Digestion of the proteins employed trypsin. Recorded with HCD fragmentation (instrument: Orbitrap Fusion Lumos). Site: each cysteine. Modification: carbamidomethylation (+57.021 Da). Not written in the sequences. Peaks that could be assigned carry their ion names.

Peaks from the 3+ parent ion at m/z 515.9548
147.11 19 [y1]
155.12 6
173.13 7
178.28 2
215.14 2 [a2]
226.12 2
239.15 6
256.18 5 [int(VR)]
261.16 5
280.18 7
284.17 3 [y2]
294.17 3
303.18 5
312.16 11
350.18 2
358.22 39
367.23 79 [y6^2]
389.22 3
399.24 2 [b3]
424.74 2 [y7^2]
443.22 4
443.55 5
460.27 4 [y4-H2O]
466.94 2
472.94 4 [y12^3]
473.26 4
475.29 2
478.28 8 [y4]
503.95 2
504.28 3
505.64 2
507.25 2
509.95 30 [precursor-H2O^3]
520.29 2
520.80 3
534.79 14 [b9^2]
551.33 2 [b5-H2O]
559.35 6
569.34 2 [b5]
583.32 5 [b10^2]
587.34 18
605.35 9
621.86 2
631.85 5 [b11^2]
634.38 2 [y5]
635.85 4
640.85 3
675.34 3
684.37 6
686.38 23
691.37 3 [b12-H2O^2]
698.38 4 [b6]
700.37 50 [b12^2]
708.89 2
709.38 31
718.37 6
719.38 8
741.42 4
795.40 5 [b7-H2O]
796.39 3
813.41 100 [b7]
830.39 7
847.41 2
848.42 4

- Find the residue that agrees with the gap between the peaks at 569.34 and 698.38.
  The difference is 129.04, which corresponds to glutamate (E), residue mass 129.04.

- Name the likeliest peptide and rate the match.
  1) ELRAVEDVRPPHK (confidence 0.99)